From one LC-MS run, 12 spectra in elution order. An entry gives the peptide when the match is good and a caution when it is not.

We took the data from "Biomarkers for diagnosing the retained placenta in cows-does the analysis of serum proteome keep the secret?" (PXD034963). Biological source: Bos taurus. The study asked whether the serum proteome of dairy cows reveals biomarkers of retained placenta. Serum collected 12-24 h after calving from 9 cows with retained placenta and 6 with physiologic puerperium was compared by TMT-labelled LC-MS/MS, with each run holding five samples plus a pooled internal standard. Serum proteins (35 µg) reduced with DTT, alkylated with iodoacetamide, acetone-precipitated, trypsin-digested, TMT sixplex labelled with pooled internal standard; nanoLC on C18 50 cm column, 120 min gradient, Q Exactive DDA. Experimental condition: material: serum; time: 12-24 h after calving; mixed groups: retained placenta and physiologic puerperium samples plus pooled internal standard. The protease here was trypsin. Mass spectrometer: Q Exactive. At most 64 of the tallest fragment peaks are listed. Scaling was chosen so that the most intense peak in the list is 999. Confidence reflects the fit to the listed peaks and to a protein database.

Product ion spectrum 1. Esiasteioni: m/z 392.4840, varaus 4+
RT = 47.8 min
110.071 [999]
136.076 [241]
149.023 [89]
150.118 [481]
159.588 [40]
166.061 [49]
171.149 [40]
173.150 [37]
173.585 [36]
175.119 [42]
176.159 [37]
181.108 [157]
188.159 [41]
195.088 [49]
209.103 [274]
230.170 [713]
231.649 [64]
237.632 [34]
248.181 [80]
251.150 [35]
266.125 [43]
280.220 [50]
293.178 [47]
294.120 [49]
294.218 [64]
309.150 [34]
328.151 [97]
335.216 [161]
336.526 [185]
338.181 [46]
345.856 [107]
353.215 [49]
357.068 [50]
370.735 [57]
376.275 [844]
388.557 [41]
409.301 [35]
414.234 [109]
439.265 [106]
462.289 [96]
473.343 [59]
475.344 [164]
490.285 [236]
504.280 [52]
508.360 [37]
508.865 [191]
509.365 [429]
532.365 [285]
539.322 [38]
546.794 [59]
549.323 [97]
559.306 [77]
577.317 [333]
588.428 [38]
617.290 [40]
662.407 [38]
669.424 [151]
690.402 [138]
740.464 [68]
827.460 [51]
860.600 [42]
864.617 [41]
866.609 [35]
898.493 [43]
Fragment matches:
| m/z | ion |
|---|---|
| 376.28 | y1 +K[+229.1629] |
| 475.34 | y2 +V |
| 532.37 | y3 +G |
| 669.42 | y4 +H |
| 335.22 | y4++ |
| 740.46 | y5 +A |
| 370.74 | y5++ |
| 439.27 | y6++ +H |
| 293.18 | y6+++ |
| 539.32 | y8++ +SI |
| 490.29 | b2 +[+229.1629]-PY |
| 577.32 | b3 +S |
| 690.40 | b4 +I |
| 827.46 | b5 +H |
| 414.23 | b5++ |
| 898.49 | b6 +A |
| 345.86 | b7+++ +H |
| 546.79 | b8++ +G |
| 559.31 | b3-H2O |
| 462.29 | a2 |
| 549.32 | a3 |
| 662.41 | a4 |
| 181.11 | internal HA-CO |
| 195.09 | internal HG |
| 209.10 | internal HA |
| 251.15 | internal IH |
| 266.13 | internal AHG |
| 338.18 | internal SIH |
| 110.07 | H immonium |
| 136.08 | Y immonium |
| 230.17 | whole tag |
Possible sequences:
1. [+229.1629]-PYSIHAHGVK[+229.1629] | secure
Elemental formula: C67[13C]8H117N17[15N]2O17 | Theoretical neutral mass: 1565.9084 Da | Bond coverage: 8 of 9 | Measured neutral mass: 1565.907 Da

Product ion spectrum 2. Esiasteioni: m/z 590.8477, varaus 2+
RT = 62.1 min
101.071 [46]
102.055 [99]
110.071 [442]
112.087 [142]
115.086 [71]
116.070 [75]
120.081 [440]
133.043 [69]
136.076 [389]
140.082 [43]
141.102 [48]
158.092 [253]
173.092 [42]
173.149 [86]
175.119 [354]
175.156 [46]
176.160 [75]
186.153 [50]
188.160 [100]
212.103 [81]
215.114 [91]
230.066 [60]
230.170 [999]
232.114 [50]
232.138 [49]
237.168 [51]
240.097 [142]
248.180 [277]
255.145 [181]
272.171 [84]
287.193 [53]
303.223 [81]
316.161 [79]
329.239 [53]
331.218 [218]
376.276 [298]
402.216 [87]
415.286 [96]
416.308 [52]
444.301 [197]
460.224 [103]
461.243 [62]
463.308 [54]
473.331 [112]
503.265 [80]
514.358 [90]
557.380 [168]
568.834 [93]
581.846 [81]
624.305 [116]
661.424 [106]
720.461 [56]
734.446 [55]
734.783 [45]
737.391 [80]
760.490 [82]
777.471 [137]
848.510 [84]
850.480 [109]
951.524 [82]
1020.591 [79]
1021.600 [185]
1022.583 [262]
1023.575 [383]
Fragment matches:
| m/z | ion |
|---|---|
| 175.12 | y1 +R |
| 461.24 | y5 |
| 624.31 | y6 +Y |
| 737.39 | y7 +I |
| 850.48 | y8 +L |
| 331.22 | b1 +[+229.1629]-T |
| 444.30 | b2 +L |
| 557.38 | b3 +I |
| 720.46 | b4 +Y |
| 777.47 | b5 +G |
| 158.09 | y1-NH3 |
| 303.22 | a1 |
| 416.31 | a2 |
| 581.85 | precursor-H2O++ |
| 112.09 | R-NH3 immonium |
| 136.08 | Y immonium |
| 230.17 | whole tag |
Possible sequences:
1. [+229.1629]-TLIYGGATR | favoured
Measured neutral mass: 1179.681 Da

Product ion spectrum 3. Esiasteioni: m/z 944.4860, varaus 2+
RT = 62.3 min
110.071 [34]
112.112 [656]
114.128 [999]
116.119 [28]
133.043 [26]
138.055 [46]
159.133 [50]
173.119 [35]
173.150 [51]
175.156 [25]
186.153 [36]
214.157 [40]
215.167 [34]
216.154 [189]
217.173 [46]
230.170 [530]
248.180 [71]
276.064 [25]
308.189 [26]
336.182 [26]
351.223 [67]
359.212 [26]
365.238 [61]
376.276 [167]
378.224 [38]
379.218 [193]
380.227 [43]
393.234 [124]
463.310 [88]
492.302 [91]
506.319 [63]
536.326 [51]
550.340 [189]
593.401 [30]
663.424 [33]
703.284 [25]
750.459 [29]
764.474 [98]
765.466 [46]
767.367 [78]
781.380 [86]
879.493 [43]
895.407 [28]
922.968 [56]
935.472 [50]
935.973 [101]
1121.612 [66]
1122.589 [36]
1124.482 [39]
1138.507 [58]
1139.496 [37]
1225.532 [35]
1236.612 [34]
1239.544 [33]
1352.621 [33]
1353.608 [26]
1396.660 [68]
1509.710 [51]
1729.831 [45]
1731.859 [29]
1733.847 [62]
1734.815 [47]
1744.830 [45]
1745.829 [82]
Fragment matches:
| m/z | ion |
|---|---|
| 376.28 | y1 +K[+229.1629] |
| 463.31 | y2 +S |
| 550.34 | y3 +S |
| 663.42 | y4 +I |
| 750.46 | y5 +S |
| 393.23 | b1 +[+229.1629]-Y |
| 506.32 | b2 +I |
| 781.38 | b4 +C[+57.0215]D |
| 895.41 | b5 +N |
| 1138.51 | b7 +QD |
| 1225.53 | b8 +S |
| 365.24 | a1 |
| 935.47 | precursor-H2O++ |
| 935.97 | precursor-NH3++ |
| 133.04 | C(cam) immonium |
| 230.17 | whole tag |
Possible sequences:
1. [+229.1629]-YIC[+57.0215]DNQDSISSK[+229.1629] | favoured
Measured neutral mass: 1886.957 Da

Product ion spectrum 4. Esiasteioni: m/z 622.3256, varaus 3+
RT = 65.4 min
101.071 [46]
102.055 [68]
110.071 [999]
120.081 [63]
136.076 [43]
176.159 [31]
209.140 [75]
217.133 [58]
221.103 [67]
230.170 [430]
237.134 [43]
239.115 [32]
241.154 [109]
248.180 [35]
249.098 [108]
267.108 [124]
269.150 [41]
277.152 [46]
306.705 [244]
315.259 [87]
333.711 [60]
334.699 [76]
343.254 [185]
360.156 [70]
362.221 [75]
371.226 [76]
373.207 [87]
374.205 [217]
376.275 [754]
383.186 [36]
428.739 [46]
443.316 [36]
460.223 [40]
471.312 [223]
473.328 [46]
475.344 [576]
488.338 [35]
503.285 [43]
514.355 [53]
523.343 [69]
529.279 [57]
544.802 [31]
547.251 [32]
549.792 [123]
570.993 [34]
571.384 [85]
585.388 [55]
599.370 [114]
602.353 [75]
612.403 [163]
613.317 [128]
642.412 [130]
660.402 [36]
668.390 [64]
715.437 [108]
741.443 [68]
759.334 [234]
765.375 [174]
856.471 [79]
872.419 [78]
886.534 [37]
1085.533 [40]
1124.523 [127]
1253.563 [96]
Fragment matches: no ion series assigned
Possible sequences: not identified
Measured neutral mass: 1863.955 Da

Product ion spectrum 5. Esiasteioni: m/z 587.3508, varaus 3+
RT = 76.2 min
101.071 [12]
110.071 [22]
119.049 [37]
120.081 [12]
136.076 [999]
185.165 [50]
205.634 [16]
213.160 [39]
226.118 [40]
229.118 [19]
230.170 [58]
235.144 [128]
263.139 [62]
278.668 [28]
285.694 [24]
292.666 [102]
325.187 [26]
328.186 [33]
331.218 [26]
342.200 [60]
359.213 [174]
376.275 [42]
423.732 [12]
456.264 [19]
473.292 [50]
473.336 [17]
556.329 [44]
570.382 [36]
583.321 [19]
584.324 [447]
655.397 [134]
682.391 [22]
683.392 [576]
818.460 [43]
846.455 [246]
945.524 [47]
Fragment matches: no ion series assigned
Possible sequences: none found
Measured neutral mass: 1759.031 Da

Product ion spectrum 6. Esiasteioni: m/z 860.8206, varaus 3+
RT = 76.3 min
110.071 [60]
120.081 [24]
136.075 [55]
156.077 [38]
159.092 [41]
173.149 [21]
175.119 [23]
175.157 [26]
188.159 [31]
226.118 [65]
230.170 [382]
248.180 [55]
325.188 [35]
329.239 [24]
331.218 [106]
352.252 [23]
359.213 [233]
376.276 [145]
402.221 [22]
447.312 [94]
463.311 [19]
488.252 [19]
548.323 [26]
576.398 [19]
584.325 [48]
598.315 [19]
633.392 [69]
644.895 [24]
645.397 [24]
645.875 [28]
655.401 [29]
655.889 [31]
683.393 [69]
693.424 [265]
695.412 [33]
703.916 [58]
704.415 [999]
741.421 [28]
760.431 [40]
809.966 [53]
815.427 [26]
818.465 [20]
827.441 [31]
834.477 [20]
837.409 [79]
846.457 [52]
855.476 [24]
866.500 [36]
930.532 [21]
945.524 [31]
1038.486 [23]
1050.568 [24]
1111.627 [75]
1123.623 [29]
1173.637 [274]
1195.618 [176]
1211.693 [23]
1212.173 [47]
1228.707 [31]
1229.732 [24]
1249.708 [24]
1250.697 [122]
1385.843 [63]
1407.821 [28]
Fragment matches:
| m/z | ion |
|---|---|
| 376.28 | y1 +K[+229.1629] |
| 463.31 | y2 +S |
| 576.40 | y3 +L |
| 655.89 | y7++ |
| 1407.82 | y8 +P |
| 704.42 | y8++ |
| 818.47 | y10++ +LD |
| 1111.63 | y15++ |
| 741.42 | y15+++ |
| 359.21 | b1 +[+229.1629]-E |
| 584.33 | b3 +PQ |
| 683.39 | b4 +V |
| 846.46 | b5 +Y |
| 945.52 | b6 +V |
| 1173.64 | b8 +LD |
| 695.41 | y8-H2O++ |
| 1050.57 | b14-H2O++ |
| 331.22 | a1 |
| 655.40 | a4 |
| 226.12 | internal PQ |
| 325.19 | internal PQV |
| 488.25 | internal PQVY |
| 136.08 | Y immonium |
| 230.17 | whole tag |
Possible sequences:
1. [+229.1629]-EPQVYVLDPPK[+229.1629]EELSK[+229.1629] and a sodium ion in place of a proton (+21.982 Da), position not fixed by the fragments | probable
Measured neutral mass: 2579.440 Da

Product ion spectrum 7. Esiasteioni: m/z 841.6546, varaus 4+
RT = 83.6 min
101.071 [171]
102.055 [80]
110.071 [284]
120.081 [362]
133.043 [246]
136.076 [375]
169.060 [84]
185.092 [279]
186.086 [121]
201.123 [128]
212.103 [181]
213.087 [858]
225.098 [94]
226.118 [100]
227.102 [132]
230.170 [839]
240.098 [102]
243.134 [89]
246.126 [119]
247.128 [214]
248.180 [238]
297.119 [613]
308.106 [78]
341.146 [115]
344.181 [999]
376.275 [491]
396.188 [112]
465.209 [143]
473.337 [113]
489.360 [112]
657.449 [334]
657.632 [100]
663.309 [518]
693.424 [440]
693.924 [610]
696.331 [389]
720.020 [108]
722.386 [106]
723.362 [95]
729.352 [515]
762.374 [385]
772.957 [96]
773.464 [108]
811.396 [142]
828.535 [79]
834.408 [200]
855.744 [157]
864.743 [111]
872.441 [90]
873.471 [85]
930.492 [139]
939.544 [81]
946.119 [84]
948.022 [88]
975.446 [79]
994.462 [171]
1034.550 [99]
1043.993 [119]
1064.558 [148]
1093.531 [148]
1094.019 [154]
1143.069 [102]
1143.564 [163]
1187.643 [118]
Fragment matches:
| m/z | ion |
|---|---|
| 247.13 | y2 +DI |
| 344.18 | y3 +P |
| 723.36 | b4 |
| 975.45 | b6 +HD |
| 994.46 | b12++ |
| 663.31 | b12+++ |
| 1043.99 | b13++ +V |
| 696.33 | b13+++ |
| 1093.53 | b14++ +V |
| 729.35 | b14+++ |
| 1143.07 | b15++ +V |
| 762.37 | b15+++ |
| 811.40 | b16+++ +F |
| 864.74 | b17+++ +C[+57.0215] |
| 341.15 | internal QPD |
| 101.07 | Q immonium |
| 102.06 | E immonium |
| 110.07 | H immonium |
| 120.08 | F immonium |
| 133.04 | C(cam) immonium |
| 136.08 | Y immonium |
| 230.17 | whole tag |
| 1143.56 | b15++ isotope |
Possible sequences:
1. [+229.1629]-SWGYHDC[+57.0215]NHK[+229.1629]EDVVVFC[+57.0215]LEGQPDI isolated at M+1 | favoured
Measured neutral mass: 3362.589 Da (M+1 peak)

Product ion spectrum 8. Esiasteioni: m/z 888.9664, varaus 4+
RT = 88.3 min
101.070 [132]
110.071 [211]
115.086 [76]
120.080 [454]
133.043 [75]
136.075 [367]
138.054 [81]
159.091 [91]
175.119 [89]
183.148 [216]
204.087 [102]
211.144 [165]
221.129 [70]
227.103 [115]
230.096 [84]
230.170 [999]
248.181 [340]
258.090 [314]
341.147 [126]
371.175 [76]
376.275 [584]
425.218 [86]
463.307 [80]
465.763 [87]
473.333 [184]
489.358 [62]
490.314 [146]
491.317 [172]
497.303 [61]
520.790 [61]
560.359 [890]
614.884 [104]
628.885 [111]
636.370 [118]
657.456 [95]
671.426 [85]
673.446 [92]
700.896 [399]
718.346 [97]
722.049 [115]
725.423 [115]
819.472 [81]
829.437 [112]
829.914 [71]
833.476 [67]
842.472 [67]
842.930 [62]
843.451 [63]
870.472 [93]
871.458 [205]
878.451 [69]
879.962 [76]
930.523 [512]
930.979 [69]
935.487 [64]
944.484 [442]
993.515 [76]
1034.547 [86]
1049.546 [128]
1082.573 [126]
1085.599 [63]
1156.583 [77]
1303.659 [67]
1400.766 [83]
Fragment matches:
| m/z | ion |
|---|---|
| 376.28 | y1 +K[+229.1629] |
| 463.31 | y2 +S |
| 560.36 | y3 +P |
| 673.45 | y4 +I |
| 833.48 | y5 +C[+57.0215] |
| 930.52 | y6 +P |
| 465.76 | y6++ |
| 1400.77 | b11 |
| 700.90 | b11++ |
| 829.44 | b13++ +PC[+57.0215] |
| 879.96 | b14++ +T |
| 944.48 | b15++ +E |
| 1049.55 | b17++ +PL |
| 520.79 | y7-H2O++ |
| 497.30 | b7-H2O++ |
| 871.46 | b14-NH3++ |
| 935.49 | b15-H2O++ |
| 183.15 | internal PL-CO |
| 211.14 | internal PL |
| 227.10 | internal EP |
| 230.10 | internal PC[+57.0215]-CO |
| 258.09 | internal PC[+57.0215] |
| 371.18 | internal PC[+57.0215]I |
| 101.07 | Q immonium |
| 120.08 | F immonium |
| 133.04 | C(cam) immonium |
| 230.17 | whole tag |
Possible sequences:
1. [+229.1629]-SILRPSQFGGQPC[+57.0215]TEPLM[+15.9949]TFQPC[+57.0215]IPSK[+229.1629] isolated at M+2 | probable
Elemental formula: C151[13C]8H254N38[15N]2O45S3 | Theoretical neutral mass: 3549.8188 Da | Bond coverage: 11 of 26 | Measured neutral mass: 3551.836 Da (M+2 peak)

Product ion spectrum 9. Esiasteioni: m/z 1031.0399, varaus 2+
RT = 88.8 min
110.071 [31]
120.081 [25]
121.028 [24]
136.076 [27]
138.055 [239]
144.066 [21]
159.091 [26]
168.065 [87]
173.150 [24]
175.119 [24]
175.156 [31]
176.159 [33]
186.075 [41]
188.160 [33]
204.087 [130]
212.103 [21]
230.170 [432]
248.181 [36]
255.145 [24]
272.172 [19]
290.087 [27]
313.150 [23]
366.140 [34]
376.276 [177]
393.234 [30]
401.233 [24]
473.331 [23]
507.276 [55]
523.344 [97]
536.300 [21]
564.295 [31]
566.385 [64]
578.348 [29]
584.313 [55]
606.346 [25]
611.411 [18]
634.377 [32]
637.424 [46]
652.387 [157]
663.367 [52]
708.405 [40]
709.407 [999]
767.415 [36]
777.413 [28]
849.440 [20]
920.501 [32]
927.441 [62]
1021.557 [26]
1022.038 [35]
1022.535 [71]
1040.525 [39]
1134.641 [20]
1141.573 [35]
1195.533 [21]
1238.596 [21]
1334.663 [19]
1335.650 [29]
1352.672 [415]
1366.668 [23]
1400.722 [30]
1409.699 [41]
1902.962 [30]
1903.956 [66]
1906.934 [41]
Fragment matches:
| m/z | ion |
|---|---|
| 175.12 | y1 +R |
| 272.17 | y2 +P |
| 584.31 | y6 |
| 401.23 | b2 +[+229.1629]-GN |
| 255.15 | y2-NH3 |
| 120.08 | F immonium |
| 159.09 | W immonium |
| 230.17 | whole tag |
Possible sequences:
1. [+229.1629]-GNWVSWFQQIPGSAPR isolated at M+2 | outside chance
2. [+229.1629]-C[+57.0215]PPPPRSLPPGAC[+57.0215]QAAR | outside chance
Different peptides fit this precursor.
Measured neutral mass: 2060.065 Da (M+2 peak)

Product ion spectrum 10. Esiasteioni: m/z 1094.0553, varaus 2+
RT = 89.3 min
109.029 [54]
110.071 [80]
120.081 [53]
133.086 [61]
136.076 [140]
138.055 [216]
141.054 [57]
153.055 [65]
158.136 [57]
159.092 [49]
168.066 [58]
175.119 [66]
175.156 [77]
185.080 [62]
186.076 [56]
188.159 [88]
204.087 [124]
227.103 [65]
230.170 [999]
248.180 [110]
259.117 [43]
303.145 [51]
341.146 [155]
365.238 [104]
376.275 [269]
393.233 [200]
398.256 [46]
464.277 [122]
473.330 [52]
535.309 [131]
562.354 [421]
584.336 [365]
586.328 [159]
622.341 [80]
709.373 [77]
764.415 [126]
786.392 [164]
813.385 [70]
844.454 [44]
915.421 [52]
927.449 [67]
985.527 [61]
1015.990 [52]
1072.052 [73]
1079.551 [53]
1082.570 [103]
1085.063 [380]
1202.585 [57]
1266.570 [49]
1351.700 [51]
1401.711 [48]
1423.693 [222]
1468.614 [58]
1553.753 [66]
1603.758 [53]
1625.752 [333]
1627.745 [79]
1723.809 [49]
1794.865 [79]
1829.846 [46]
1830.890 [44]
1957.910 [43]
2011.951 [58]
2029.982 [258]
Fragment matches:
| m/z | ion |
|---|---|
| 376.28 | y1 +K[+229.1629] |
| 562.35 | y2 +W |
| 764.42 | y4 +SD |
| 1202.59 | y8 |
| 1794.87 | y14 |
| 393.23 | b1 +[+229.1629]-Y |
| 464.28 | b2 +A |
| 535.31 | b3 +A |
| 622.34 | b4 +S |
| 709.37 | b5 +S |
| 985.53 | b7 +YL |
| 1423.69 | b11 |
| 1625.75 | b13 +SD |
| 365.24 | a1 |
| 136.08 | Y immonium |
| 159.09 | W immonium |
| 230.17 | whole tag |
Possible sequences:
1. [+229.1629]-YAASSYLSLTDSDWK[+229.1629] with a sodium ion in place of a proton (+21.982 Da) (unlocalised) | probable
Measured neutral mass: 2186.096 Da

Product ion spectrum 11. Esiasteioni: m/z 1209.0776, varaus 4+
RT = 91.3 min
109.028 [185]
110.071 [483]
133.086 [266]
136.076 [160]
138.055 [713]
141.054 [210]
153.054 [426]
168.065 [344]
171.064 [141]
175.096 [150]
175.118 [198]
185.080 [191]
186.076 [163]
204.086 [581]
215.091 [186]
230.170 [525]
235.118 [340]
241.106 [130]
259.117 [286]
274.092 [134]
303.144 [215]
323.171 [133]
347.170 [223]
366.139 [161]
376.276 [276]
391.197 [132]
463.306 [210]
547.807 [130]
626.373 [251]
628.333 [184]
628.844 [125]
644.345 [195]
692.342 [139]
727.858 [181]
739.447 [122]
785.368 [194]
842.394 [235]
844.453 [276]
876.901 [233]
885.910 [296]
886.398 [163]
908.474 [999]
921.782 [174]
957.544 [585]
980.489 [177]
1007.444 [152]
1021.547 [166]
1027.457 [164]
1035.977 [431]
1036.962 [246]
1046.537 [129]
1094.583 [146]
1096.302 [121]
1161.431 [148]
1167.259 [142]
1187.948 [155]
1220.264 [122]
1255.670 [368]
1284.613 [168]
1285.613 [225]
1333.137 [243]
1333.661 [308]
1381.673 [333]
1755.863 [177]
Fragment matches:
| m/z | ion |
|---|---|
| 175.12 | y1 +R |
| 908.47 | y7 |
| 1021.55 | y8 +I |
| 1255.67 | y10 +PH |
| 628.33 | y10++ |
| 1284.61 | y22++ |
| 1333.14 | y23++ +P |
| 1381.67 | y24++ +P |
| 644.35 | b4 |
| 844.45 | b6 +SL |
| 957.54 | b7 +I |
| 1094.58 | b8 +H |
| 547.81 | b8++ |
| 692.34 | b10++ +C[+57.0215]E |
| 727.86 | b11++ +A |
| 785.37 | b12++ +D |
| 842.39 | b13++ +N |
| 885.91 | b14++ +S |
| 1035.98 | b16++ +WN |
| 876.90 | b14-H2O++ |
| 1027.46 | b16-NH3++ |
| 235.12 | internal PH |
| 110.07 | H immonium |
| 230.17 | whole tag |
Possible sequences:
1. [+229.1629]-LEGDSLIHC[+57.0215]EADNSWNPPPPTC[+57.0215]ELN[+0.9840]GC[+57.0215]LGLPHIPHALWER isolated at M+1 | probable
Elemental formula: C209[13C]4H320N57[15N]O65S3 | Theoretical neutral mass: 4831.2784 Da | Bond coverage: 16 of 39 | Measured neutral mass: 4832.281 Da (M+1 peak)

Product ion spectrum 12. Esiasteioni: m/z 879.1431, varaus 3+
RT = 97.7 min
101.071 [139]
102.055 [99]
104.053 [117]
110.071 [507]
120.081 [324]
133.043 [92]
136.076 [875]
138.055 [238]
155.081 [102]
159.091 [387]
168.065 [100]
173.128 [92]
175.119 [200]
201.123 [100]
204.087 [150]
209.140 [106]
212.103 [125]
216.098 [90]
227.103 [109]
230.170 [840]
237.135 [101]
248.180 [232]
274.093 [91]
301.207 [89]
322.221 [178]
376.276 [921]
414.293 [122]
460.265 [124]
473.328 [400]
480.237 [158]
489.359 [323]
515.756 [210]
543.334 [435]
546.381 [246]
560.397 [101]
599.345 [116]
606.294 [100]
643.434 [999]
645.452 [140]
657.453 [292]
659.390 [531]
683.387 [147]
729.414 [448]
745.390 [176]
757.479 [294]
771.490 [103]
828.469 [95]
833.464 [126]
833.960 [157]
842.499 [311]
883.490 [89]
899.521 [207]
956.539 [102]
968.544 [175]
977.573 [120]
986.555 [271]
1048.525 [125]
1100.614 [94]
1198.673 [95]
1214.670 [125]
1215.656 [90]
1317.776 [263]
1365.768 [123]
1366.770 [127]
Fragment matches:
| m/z | ion |
|---|---|
| 376.28 | y1 +K[+229.1629] |
| 489.36 | y2 +L |
| 546.38 | y3 +G |
| 643.43 | y4 +P |
| 322.22 | y4++ |
| 757.48 | y5 +N |
| 301.21 | b1 +[+229.1629]-A |
| 414.29 | b2 +L |
| 543.33 | b3 +E |
| 729.41 | b4 +W |
| 842.50 | b5 +L |
| 899.52 | b6 +G |
| 986.56 | b7 +S |
| 1214.67 | b9 +ID |
| 968.54 | b7-H2O |
| 155.08 | internal PG |
| 173.13 | internal SI-CO |
| 201.12 | internal SI |
| 212.10 | internal NP |
| 216.10 | internal NT |
| 102.06 | E immonium |
| 136.08 | Y immonium |
| 159.09 | W immonium |
| 230.17 | whole tag |
Possible sequences:
1. [+229.1629]-ALEWLGSIDTGGNTAYNPGLK[+229.1629] | favoured
Measured neutral mass: 2634.407 Da